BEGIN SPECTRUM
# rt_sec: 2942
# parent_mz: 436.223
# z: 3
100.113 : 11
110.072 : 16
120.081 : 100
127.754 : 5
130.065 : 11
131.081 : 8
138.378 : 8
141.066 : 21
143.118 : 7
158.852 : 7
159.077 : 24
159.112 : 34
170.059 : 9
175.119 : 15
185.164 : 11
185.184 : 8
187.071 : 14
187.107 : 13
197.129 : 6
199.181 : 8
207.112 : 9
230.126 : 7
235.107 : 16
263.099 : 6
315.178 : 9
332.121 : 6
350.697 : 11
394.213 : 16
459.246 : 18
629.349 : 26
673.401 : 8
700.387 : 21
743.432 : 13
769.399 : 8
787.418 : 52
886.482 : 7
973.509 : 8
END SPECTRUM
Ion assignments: {"175.119": "y(1) +R", "459.246": "y(3) +HF", "230.126": "y(3) 2+", "629.349": "y(5) +GL", "315.178": "y(5) 2+", "700.387": "y(6) +A", "350.697": "y(6) 2+", "787.418": "y(7) +S", "394.213": "y(7) 2+", "886.482": "y(8) +V", "973.509": "y(9) +S", "187.071": "b(2) +AD", "159.077": "a(2)", "159.112": "internal-SV-CO", "187.107": "internal-SV", "207.112": "internal-FS-CO", "235.107": "internal-FS", "263.099": "internal-DF", "110.072": "H immonium", "120.081": "F immonium"}
Rank 1: ADFSVSAGLHFR - 99%
PTMs: none | Molecular formula: C59H87N17O17 | Monoisotopic mass: 1305.6466 Da | Backbone bonds with an ion: 8 of 11 | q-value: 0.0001 | Protein match: Uncharacterized protein (ASPBRDRAFT_256920, A0A1L9V2R8) | Location: 272-283 | Taxon: Aspergillus brasiliensis | Observed mass: 1305.647 Da

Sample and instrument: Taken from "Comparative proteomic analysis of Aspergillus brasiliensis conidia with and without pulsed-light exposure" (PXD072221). Sample species: Aspergillus brasiliensis CBS 101740. Enzymatic digestion was performed using trypsin. Note that the instrument was Q Exactive HF.